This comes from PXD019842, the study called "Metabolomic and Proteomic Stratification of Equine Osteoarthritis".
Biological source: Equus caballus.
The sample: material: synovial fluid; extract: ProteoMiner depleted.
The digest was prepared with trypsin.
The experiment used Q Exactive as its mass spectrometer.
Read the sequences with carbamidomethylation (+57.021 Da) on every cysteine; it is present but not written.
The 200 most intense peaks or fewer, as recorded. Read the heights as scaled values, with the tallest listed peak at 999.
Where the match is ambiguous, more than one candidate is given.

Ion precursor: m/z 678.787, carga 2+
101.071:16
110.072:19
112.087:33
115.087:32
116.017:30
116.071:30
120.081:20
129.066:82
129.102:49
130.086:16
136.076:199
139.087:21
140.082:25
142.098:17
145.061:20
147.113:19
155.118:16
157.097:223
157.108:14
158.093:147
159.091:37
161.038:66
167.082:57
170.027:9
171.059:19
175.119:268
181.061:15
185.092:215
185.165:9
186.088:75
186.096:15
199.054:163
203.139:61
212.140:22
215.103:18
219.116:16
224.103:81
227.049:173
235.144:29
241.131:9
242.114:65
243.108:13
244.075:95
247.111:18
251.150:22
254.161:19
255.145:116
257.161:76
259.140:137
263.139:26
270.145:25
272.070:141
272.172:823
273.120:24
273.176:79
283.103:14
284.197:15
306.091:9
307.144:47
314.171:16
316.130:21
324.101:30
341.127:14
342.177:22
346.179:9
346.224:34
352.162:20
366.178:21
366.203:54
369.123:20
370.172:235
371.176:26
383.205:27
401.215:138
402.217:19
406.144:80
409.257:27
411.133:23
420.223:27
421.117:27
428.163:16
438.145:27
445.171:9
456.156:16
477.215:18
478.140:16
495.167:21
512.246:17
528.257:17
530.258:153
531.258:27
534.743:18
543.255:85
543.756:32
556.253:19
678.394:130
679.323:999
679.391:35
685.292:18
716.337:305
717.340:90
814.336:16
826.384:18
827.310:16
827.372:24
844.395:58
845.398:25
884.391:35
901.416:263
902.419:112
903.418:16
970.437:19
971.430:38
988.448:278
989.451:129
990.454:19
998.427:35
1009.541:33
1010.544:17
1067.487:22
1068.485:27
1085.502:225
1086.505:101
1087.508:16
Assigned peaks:
- y1, 175.119
- y2, 272.172
- y3, 401.215
- y4, 530.258
- y5, 716.337
- y6, 844.395
- y7, 901.416
- y8, 988.448
- y9, 1085.502
- y9²⁺, 543.255
- b2, 272.070
- b3, 369.123
- b4, 456.156
- b7, 827.310
- y1-H2O, 157.108
- y1-NH3, 158.093
- y2-H2O, 254.161
- y2-NH3, 255.145
- y3-H2O, 383.205
- y4-H2O, 512.246
- y6-H2O, 826.384
- y6-NH3, 827.372
- y7-NH3, 884.391
- y8-H2O, 970.437
- y8-NH3, 971.430
- y9-H2O, 1067.487
- y9-NH3²⁺, 534.743
- b4-H2O, 438.145
- b5-H2O, 495.167
- a2, 244.075
- a3, 341.127
- a4, 428.163
- internal SG, 145.061
- internal PS-CO, 157.097
- internal PS-H2O, 167.082
- internal PS, 185.092
- internal GQ, 186.088
- internal PSG-H2O, 224.103
- internal PSG, 242.114
- internal SGQ, 273.120
- internal WE, 316.130
- internal PSGQ, 370.172
- internal WEE, 445.171
- internal PSGQW, 556.253
- internal PSGQWE, 685.292
- imm. Q, 101.071
- imm. R-NH3, 112.087
- imm. W, 159.091
- internal PS isotope, 186.096
- y2 isotope, 273.176
- internal PSGQ isotope, 371.176
- y3 isotope, 402.217
- y4 isotope, 531.258
- y9²⁺ isotope, 543.756
- y5 isotope, 717.340
- y6 isotope, 845.398
- y7 isotope, 902.419
- y7 2nd isotope, 903.418
- y8 isotope, 989.451
- y8 2nd isotope, 990.454
- y9-H2O isotope, 1068.485
- y9 isotope, 1086.505
- y9 2nd isotope, 1087.508
ID: CQ(-nh3)PSGQWEEPR
Certainty: 0.90
Chemical formula: C57H81N17O20S | Monoisotopic mass: 1355.5564 Da | Bonds covered: 9 of 10 | Protein: Aggrecan core protein (ACAN, F7C3C6) | Location: 2625-2635 | Neutral mass: 1355.559 Da | Residues whose order the peaks leave open: C1-Q2